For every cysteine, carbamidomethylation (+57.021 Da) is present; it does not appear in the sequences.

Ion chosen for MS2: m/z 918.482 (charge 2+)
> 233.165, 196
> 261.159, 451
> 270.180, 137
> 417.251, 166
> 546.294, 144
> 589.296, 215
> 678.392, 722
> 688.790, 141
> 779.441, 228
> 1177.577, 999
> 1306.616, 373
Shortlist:
* LFLGVEPADDTPPSLHK (0.90)
Formula: C84H130N20O26
Monoisotopic mass: 1834.9465 Da
Bonds covered: 5 of 16
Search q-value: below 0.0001
Protein match: Aminopeptidase (PA4642, Q9HVF0)
Residues: 20-36
Protein's organism: Pseudomonas aeruginosa
Precursor neutral mass: 1834.949 Da
Stretches of unproven order: L1-F2, L3-V5, P7-D10, P12-K17
Labelled peaks: [(678.392, "y6"), (779.441, "y7"), (1177.577, "y11"), (589.296, "y11++"), (1306.616, "y12"), (261.159, "b2"), (233.165, "a2"), (270.180, "int(LGV)"), (417.251, "int(FLGV)")]

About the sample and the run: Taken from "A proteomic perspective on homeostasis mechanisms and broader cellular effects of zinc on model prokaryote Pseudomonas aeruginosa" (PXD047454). The sample material stems from Pseudomonas aeruginosa PAO1. Recorded for this sample: material: cells; medium: M9 minimal medium; time: 16 h (mid-log phase). The proteins underwent trypsin digestion. Mass spectrometer: Q Exactive.